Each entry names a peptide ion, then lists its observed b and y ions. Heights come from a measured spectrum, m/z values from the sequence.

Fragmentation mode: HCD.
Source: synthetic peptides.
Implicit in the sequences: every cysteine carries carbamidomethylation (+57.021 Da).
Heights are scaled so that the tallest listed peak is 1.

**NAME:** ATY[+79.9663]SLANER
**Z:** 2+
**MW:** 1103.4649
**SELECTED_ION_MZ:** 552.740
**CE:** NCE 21
173.0921	0.40 = b2
175.1190	0.10 = y1
304.1616	0.12 = y2
416.1217	0.24 = b3
418.2045	0.44 = y3
466.6973	0.14 = y7^2+
489.2416	0.81 = y4
503.1537	0.22 = b4
517.2211	0.72 = y8^2+
602.3256	0.27 = y5
616.2378	0.20 = b5
687.2750	0.13 = b6
689.3577	0.56 = y6
801.3179	0.07 = b7
930.3605	0.05 = b8
932.3873	1.00 = y7
1033.4351	0.02 = y8

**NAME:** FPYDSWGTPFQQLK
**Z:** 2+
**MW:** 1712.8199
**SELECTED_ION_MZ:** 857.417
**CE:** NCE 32
147.1128	0.13 = y1
245.1284	0.45 = b2
260.1969	0.14 = y2
388.2554	0.15 = y3
408.1918	0.10 = b3
516.3140	0.13 = y4
523.2188	0.21 = b4
610.2507	0.08 = b5
663.3824	0.06 = y5
735.3566	0.02 = y12^2+
760.4352	1.00 = y6
783.8830	0.18 = y13^2+
796.3301	0.04 = b6
853.3515	0.03 = b7
861.4828	0.19 = y7
918.5043	0.66 = y8
954.3992	0.11 = b8
1051.4520	0.01 = b9
1104.5836	0.28 = y9
1191.6157	0.30 = y10
1198.5204	0.03 = b10
1306.6426	0.32 = y11
1326.5790	0.02 = b11
1454.6376	0.02 = b12
1469.7059	0.24 = y12
1566.7587	0.04 = y13

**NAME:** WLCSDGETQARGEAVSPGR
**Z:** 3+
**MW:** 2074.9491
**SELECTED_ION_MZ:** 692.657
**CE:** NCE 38
175.1190	0.18 = y1
300.1707	0.13 = b2
329.1932	0.19 = y3
416.2252	0.17 = y4
460.2013	0.05 = b3
464.7516	0.02 = y9^2+
500.2701	0.06 = y10^2+
515.2936	0.05 = y5
564.2994	0.05 = y11^2+
586.3307	0.18 = y6
614.8233	0.28 = y12^2+
679.3445	0.04 = y13^2+
707.8553	1.00 = y14^2+
715.3734	0.01 = y7
765.3688	0.22 = y15^2+
772.3948	0.21 = y8
808.8848	0.48 = y16^2+
874.3889	0.02 = b16^2+
888.9001	0.99 = y17^2+
945.4421	0.34 = y18^2+
1361.5903	0.01 = b12

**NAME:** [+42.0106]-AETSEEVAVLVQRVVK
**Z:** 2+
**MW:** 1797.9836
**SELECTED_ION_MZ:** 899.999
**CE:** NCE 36
147.1128	0.09 = y1
243.0975	0.38 = b2
246.1812	0.08 = y2
344.1452	0.46 = b3
345.2496	0.03 = y3
431.1772	0.14 = b4
470.8188	0.01 = y8^2+
501.3507	0.12 = y4
506.3373	0.03 = y9^2+
555.8715	0.04 = y10^2+
560.2198	0.15 = b5
620.3928	0.03 = y11^2+
629.4093	0.23 = y5
684.9141	0.02 = y12^2+
689.2625	0.35 = b6
728.4777	0.37 = y6
778.9540	0.06 = y14^2+
788.3309	0.21 = b7
841.5618	0.67 = y7
843.4753	0.02 = y15^2+
859.3680	0.11 = b8
940.6302	0.51 = y8
958.4364	0.02 = b9
1011.6673	1.00 = y9
1071.5205	0.01 = b10
1110.7357	0.44 = y10
1239.7783	0.30 = y11
1368.8209	0.20 = y12
1454.7485	0.03 = b13
1455.8529	0.23 = y13
1553.8170	0.02 = b14
1556.9006	0.06 = y14
1652.8854	0.02 = b15

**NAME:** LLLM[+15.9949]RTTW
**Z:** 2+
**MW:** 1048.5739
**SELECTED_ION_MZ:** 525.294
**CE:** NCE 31
205.0972	0.16 = y1
227.1754	0.37 = b2
306.1448	0.05 = y2
340.2595	0.03 = b3
412.2102	0.15 = y6^2+
468.7522	0.06 = y7^2+
563.2936	0.09 = y4
643.3960	0.03 = b5
710.3290	0.36 = y5
744.4437	0.04 = b6
823.4131	1.00 = y6
845.4913	0.10 = b7
936.4971	0.22 = y7

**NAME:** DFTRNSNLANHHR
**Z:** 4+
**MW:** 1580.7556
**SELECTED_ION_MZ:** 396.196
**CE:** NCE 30
156.5926	0.07 = y2^2+
175.1190	0.73 = y1
225.1220	0.34 = y3^2+
263.1026	0.14 = b2
282.1435	0.32 = y4^2+
312.1779	0.75 = y2
317.6620	0.45 = y5^2+
374.2041	0.39 = y6^2+
406.8781	0.07 = y10^3+
431.2256	0.11 = y7^2+
440.5607	0.84 = y11^3+
449.2368	0.45 = y3
474.7415	0.02 = y8^2+
489.5835	0.07 = y12^3+
520.2514	0.07 = b4
563.2797	1.00 = y4
634.3168	0.68 = y5
721.3264	0.07 = b6
747.4009	0.09 = y6

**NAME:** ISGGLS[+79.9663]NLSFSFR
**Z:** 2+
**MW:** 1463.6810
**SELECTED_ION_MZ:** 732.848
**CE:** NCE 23
175.1190	0.15 = y1
201.1234	0.21 = b2
315.1663	0.23 = b4
322.1874	0.15 = y2
409.2194	0.54 = y3
428.2504	0.14 = b5
556.2878	0.44 = y4
632.7897	0.87 = y11^2+
643.3198	1.00 = y5
676.3057	0.71 = y12^2+
709.2916	0.05 = b7
756.4039	0.20 = y6
822.3757	0.12 = b8
870.4468	0.18 = y7
1037.4452	0.38 = y8
1207.5507	0.08 = y10
1264.5721	0.15 = y11
1290.5765	0.06 = b12
1351.6042	0.08 = y12

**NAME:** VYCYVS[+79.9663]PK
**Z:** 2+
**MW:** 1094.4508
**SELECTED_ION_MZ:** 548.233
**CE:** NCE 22
147.1128	0.03 = y1
244.1656	0.07 = y2
263.1390	0.45 = b2
411.1639	0.16 = y3
417.1668	0.20 = y6^2+
423.1697	0.21 = b3
498.6985	0.27 = y7^2+
510.2323	0.07 = y4
586.2330	0.05 = b4
673.2957	0.29 = y5
685.3014	0.03 = b5
833.3263	1.00 = y6
996.3896	0.26 = y7

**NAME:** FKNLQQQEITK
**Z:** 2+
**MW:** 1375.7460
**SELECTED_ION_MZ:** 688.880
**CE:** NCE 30
147.1128	0.20 = y1
248.1605	0.46 = y2
276.1707	0.56 = b2
361.2445	0.15 = y3
390.2136	0.26 = b3
490.2871	0.13 = y4
503.2976	0.10 = b4
508.7616	0.05 = b8^2+
551.2986	0.03 = y9^2+
615.3461	0.38 = y10^2+
618.3457	0.15 = y5
631.3562	0.09 = b5
746.4043	0.31 = y6
759.4148	0.05 = b6
874.4629	0.37 = y7
887.4734	0.04 = b7
987.5469	0.35 = y8
1016.5160	0.11 = b8
1101.5898	1.00 = y9
1129.6000	0.11 = b9
1230.6477	0.05 = b10

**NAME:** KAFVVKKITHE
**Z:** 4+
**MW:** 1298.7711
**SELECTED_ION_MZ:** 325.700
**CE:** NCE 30
148.0604	0.31 = y1
200.1394	0.16 = b2
285.1194	0.87 = y2
347.2078	0.41 = b3
378.2242	0.72 = y6^2+
386.1670	0.84 = y3
427.7584	0.62 = y7^2+
446.2762	0.19 = b4
477.2926	0.41 = y8^2+
499.2511	0.44 = y4
550.8268	0.19 = y9^2+
627.3461	1.00 = y5
755.4410	0.41 = y6
854.5094	0.12 = y7

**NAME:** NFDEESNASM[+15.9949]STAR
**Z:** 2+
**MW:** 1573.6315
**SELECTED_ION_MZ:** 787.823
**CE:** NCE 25
175.1190	0.12 = y1
246.1561	0.16 = y2
262.1186	0.79 = b2
347.2037	0.11 = y3
377.1456	0.34 = b3
434.2358	0.32 = y4
470.7113	0.01 = y9^2+
506.1881	0.32 = b4
535.2325	0.02 = y10^2+
581.2712	0.21 = y5
599.7538	0.02 = y11^2+
635.2308	0.27 = b5
657.2673	0.07 = y12^2+
668.3032	0.81 = y6
722.2628	0.15 = b6
730.8016	0.12 = y13^2+
739.3403	0.46 = y7
836.3057	0.07 = b7
853.3832	0.48 = y8
907.3428	0.18 = b8
940.4153	1.00 = y9
994.3748	0.03 = b9
1069.4579	0.53 = y10
1141.4103	0.03 = b10
1198.5005	0.34 = y11
1228.4423	0.01 = b11
1313.5273	0.68 = y12

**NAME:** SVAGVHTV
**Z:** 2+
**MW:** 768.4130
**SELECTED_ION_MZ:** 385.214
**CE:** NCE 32
110.0706	0.96 = imm H
118.0863	0.05 = y1
187.1077	0.78 = b2
219.1339	0.10 = y2
228.1343	0.02 = y4^2+
258.1448	0.04 = b3
276.1505	0.11 = b6^2+
356.1928	0.76 = y3
455.2613	0.06 = y4
512.2827	0.24 = y5
583.3198	1.00 = y6

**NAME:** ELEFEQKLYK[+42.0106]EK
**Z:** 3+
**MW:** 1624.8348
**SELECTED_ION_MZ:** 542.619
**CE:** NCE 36
147.1128	0.22 = y1
243.1339	0.15 = b2
276.1554	0.24 = y2
425.7553	0.09 = y6^2+
446.2609	0.58 = y3
489.7846	0.10 = y7^2+
554.3058	0.16 = y8^2+
609.3243	1.00 = y4
627.8401	0.51 = y9^2+
692.3614	0.19 = y10^2+
722.4083	0.82 = y5
740.3719	0.03 = b11^2+
748.9034	0.03 = y11^2+
850.5033	0.52 = y6
978.5618	0.19 = y7
1107.6045	0.14 = y8

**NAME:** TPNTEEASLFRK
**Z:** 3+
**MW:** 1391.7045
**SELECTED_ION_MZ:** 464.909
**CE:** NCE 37
147.1128	0.06 = y1
199.1077	0.15 = b2
225.6448	0.05 = y3^2+
282.1868	0.12 = y4^2+
303.2139	0.15 = y2
313.1506	0.22 = b3
325.7029	0.15 = y5^2+
361.2214	0.08 = y6^2+
414.1983	0.13 = b4
425.7427	0.04 = y7^2+
450.2823	0.96 = y3
490.2640	0.02 = y8^2+
540.7878	0.09 = y9^2+
543.2409	0.21 = b5
563.3664	0.58 = y4
597.8093	0.09 = y10^2+
646.3357	0.02 = y11^2+
650.3984	1.00 = y5
672.2835	0.15 = b6
721.4355	0.49 = y6
743.3206	0.04 = b7
850.4781	0.39 = y7
979.5208	0.22 = y8
1080.5684	0.10 = y9
1194.6113	0.06 = y10